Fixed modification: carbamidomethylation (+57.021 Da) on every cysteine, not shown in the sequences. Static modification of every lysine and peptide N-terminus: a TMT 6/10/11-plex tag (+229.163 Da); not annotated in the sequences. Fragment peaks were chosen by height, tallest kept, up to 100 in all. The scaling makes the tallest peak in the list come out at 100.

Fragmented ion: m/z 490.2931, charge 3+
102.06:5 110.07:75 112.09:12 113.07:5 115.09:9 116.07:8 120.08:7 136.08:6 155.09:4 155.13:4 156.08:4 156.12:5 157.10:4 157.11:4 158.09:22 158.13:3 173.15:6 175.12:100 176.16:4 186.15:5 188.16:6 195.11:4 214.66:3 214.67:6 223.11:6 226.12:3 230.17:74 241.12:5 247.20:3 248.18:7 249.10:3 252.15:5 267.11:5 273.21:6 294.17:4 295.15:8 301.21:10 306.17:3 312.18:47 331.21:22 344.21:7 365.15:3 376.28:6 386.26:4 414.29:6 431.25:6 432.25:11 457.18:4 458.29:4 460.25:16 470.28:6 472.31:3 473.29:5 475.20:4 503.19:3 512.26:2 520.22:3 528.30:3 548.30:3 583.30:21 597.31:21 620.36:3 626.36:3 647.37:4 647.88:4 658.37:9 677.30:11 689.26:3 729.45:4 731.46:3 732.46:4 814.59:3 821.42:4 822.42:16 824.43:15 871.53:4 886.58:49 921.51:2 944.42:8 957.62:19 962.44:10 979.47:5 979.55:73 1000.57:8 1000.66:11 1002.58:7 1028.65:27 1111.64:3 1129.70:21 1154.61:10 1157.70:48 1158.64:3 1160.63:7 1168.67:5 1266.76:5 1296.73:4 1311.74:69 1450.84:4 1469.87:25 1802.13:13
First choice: ALKDAAEHR
Est. probability: 0.99
Monoisotopic mass: 1467.8564 Da; Matched intensity: 49%; Cleavages seen: 7 of 8; Protein: Small ribosomal subunit protein mS26 (MRPS26, Q9BYN8); Position in protein: 95-103; Species: Homo sapiens; Neutral mass: 1467.857 Da; Stretches of unproven order: K3-D4
Peaks accounted for:
imm(E) 102.06
imm(H) 110.07
imm(R-NH3) 112.09
y1-H2O 157.11
y1-NH3 158.09
y1 175.12
cleaved tag 230.17
a1 273.21
y2-H2O 294.17
y2-NH3 295.15
b1 301.21
y2 312.18
b2 414.29
y4 512.26
y7++ 528.30
y5 583.30
b8++ 647.88
b4 886.58
b5 957.62
a6 1000.66
b6 1028.65
a7 1129.70
b7 1157.70
y8 1168.67

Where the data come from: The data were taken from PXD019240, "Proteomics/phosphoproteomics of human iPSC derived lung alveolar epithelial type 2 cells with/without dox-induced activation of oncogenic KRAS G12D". The sample derives from Homo sapiens. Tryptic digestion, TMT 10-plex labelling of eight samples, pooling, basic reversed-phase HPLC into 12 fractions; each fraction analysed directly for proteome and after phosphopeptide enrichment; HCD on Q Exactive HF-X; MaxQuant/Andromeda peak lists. Conditions of this sample: strain: iPSC line with NKX2-1 GFP and SFTPC tdTomato reporters; material: iPSC-derived alveolar epithelial type 2 cells; genotype: doxycycline-inducible KRAS G12D in AAVS1; extract: whole proteome; tmt mix: doxycycline vs vehicle. Enzymatic digestion was performed using trypsin. The measurements were made on Q Exactive HF-X. Where isotope peaks gave a fragment's charge, it was converted to its singly charged m/z.